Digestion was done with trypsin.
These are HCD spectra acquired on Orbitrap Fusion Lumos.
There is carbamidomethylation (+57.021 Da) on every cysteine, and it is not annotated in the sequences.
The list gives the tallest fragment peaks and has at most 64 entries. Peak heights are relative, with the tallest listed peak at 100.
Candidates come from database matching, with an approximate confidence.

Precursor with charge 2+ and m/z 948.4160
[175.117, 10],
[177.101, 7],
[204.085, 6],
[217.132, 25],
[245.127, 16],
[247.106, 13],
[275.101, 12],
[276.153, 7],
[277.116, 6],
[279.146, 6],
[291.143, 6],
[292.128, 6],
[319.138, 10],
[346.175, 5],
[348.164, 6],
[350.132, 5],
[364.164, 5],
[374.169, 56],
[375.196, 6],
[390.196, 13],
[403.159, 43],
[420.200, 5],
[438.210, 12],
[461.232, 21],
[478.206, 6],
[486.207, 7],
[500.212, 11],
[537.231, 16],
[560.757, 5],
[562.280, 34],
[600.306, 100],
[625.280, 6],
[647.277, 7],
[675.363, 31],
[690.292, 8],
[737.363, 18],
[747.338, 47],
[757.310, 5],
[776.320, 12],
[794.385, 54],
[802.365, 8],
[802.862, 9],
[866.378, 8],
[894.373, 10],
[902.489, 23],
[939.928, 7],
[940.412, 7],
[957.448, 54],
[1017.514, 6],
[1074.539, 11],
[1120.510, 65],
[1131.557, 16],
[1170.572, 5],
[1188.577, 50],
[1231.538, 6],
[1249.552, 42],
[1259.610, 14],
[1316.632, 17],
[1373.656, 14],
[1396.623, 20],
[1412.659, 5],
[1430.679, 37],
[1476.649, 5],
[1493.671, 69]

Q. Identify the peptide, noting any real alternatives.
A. (pyro)-QYQPFEYYGHPQAER
Confidence: firm, 99%

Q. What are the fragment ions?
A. y5 at 600.306, y12 at 1493.671, y9 at 1120.510, int PFE at 374.169, y8 at 957.448, y7 at 794.385, y12²⁺ at 747.338, b3 at 403.159, y10 at 1249.552, int PF-CO at 217.132, y11 at 1396.623, y6 at 737.363, int PFEY at 537.231, int PF at 245.127, a2 at 247.106, b6 at 776.320, b2 at 275.101, b4 at 500.212, y1 at 175.117, y13-NH3²⁺ at 802.862, y13-H2O²⁺ at 802.365, b5 at 647.277, y10-H2O at 1231.538, int FE at 277.116, y10²⁺ at 625.280, y3 at 375.196, int YQ at 292.128, int PFEYYG at 757.310, y12-NH3 at 1476.649, y9²⁺ at 560.757

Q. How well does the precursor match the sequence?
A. Calculated m/z 948.4210 implies an error of -5.3 ppm.

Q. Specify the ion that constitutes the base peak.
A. The ion at m/z 600.306 is y5, corresponding to the last 5 residues (PQAER), charge 1+.